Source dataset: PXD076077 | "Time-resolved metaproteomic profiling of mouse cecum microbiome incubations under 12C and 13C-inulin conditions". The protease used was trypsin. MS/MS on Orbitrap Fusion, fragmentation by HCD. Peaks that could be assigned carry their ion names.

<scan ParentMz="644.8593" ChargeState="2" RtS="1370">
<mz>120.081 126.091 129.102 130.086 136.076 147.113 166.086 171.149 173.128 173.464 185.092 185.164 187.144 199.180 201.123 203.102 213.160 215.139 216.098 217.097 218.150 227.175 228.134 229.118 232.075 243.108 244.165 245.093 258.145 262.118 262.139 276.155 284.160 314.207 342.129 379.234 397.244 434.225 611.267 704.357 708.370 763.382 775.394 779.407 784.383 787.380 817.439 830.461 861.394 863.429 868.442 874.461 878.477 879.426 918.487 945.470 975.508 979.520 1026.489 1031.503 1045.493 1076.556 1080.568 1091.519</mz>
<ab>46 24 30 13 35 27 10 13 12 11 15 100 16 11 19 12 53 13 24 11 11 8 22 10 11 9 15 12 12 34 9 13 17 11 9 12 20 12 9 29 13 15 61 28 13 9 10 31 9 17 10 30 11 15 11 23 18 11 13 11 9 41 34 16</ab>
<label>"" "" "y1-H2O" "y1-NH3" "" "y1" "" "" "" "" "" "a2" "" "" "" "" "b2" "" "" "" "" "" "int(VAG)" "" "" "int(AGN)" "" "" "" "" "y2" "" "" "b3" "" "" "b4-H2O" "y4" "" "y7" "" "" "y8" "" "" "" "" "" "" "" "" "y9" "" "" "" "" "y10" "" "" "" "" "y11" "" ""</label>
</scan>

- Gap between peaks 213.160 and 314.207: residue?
  The step is 101.047; threonine (T) has residue mass 101.048 and matches it.

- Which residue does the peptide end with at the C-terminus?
  Lysine, K.

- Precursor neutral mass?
  Mass (neutral) 1287.704 Da, computed as (m/z − 1.00728) × 2.

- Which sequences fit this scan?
  LVTTVAGNVTADK (prob. 0.99)

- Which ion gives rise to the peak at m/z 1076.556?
  For m/z 1076.556, the assignment is y11: the last 11 residues (TTVAGNVTADK), charge 1+.